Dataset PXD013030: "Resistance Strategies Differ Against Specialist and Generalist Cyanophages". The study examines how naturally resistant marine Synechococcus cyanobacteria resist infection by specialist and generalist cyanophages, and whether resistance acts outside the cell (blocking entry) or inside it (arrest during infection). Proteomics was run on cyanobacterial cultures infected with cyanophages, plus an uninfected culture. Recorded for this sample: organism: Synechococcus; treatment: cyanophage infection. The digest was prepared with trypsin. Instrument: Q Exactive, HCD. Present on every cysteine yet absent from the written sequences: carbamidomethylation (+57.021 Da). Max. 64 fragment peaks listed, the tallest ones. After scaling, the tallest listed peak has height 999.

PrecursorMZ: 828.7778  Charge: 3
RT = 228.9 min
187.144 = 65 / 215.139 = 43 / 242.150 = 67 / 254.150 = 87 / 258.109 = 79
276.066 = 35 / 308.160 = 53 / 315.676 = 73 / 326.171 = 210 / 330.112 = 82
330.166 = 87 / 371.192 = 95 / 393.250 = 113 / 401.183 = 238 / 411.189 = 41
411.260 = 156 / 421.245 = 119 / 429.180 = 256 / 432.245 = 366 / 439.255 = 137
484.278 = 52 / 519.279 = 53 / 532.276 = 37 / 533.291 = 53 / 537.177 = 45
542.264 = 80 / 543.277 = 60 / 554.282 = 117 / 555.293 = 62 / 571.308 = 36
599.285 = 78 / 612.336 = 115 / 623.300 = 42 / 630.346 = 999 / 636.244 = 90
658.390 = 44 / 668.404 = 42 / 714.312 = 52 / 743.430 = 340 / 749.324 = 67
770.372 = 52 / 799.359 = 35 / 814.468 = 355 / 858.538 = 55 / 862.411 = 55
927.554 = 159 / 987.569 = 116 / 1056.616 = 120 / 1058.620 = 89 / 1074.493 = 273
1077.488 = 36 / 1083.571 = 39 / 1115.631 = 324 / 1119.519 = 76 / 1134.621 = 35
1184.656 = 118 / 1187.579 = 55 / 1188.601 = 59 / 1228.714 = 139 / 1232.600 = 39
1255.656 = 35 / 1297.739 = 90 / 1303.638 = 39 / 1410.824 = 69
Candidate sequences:
  (-17.03)-QLTIDCFNVLLQELAIPTPSTK (99%)
Mods: cyclisation to pyroglutamate on the N-terminus
Calculated monoisotopic mass: 2483.2982 Da
Precursor mass error: +5.4 ppm
Intensity explained: 61%
Cleavages seen: 13 of 21
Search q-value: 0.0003
Neutral mass: 2483.312 Da
Residues the ladder does not order: Q1-T3, F7-V9, Q12-E13, P19-K22
Fragment assignments: 432.245 = y4; 533.291 = y5; 630.346 = y6; 315.676 = y6²⁺; 743.430 = y7; 814.468 = y8; 927.554 = y9; 1184.656 = y11; 1297.739 = y12; 1410.824 = y13; 326.171 = b3; 439.255 = b4; 554.282 = b5; 714.312 = b6; 1074.493 = b9; 1187.579 = b10; 612.336 = y6-H2O; 308.160 = b3-H2O; 421.245 = b4-H2O; 411.260 = a4; 187.144 = internal LT-CO; 215.139 = internal LT; 242.150 = internal LQ; 258.109 = internal QE; 276.066 = internal DC; 330.166 = internal TID; 371.192 = internal LQE; 484.278 = internal LLQE; 537.177 = internal DCFN